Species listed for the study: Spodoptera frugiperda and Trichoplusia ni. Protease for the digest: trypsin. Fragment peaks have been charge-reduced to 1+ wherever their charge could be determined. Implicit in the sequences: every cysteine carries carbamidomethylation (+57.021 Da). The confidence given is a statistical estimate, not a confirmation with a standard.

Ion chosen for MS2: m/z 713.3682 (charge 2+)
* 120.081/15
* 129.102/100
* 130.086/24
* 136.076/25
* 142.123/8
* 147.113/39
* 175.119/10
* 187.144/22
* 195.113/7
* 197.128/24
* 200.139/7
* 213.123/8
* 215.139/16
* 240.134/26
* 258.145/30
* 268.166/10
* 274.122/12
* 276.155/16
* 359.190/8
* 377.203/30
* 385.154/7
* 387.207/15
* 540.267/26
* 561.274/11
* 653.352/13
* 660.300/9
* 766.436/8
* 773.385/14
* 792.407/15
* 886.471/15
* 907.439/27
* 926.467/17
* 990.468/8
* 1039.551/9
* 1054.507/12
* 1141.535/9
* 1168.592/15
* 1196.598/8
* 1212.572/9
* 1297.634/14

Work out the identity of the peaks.
129.102,y1-H2O
130.086,y1-NH3
136.076,imm(Y)
147.113,y1
240.134,b2-H2O
258.145,b2
274.122,LC internal
276.155,y2
359.190,a3
377.203,y3
387.207,LCL internal
540.267,y4
653.352,y5
660.300,b5
766.436,y6
773.385,b6
886.471,b7
926.467,y7
1039.551,y8
1168.592,y9
1297.634,y10

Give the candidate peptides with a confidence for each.
KEELCLLYTEK [99%]

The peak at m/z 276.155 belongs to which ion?
The peak at m/z 276.155 comes from y2, that is, the last 2 residues (EK), charge 1+.